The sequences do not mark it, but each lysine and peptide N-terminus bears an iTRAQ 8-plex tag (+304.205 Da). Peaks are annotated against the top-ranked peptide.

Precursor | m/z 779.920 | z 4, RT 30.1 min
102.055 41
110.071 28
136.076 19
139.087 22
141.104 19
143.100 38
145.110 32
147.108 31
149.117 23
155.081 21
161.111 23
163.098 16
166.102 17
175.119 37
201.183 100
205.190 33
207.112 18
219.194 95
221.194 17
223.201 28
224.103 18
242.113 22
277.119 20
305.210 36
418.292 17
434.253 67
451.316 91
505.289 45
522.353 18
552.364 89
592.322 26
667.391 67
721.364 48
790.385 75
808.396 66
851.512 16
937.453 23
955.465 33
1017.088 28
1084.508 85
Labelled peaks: {"102.06": "immonium E", "136.08": "immonium Y", "155.08": "int(PG)", "224.10": "int(PGS-H2O)", "242.11": "int(PGS)", "277.12": "int(FE)", "305.21": "tag ion", "434.25": "b1", "451.32": "y1", "505.29": "b2", "552.36": "y2", "592.32": "b3", "667.39": "y3", "721.36": "b4", "790.39": "b5-H2O", "808.40": "b5", "851.51": "y5", "937.45": "b6-H2O", "955.47": "b6", "1017.09": "y16++", "1084.51": "b7"}
Putative peptide: EASESFEPGSIQYRPIGIALDTK
ID confidence: firm, 99%
PTMs: only the fixed ones; Calculated mass: 3115.6651 Da; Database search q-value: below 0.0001

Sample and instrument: The sample was prepared from Acanthochromis polyacanthus. Enzymatic digestion was performed using trypsin. Data were collected on Q Exactive HF.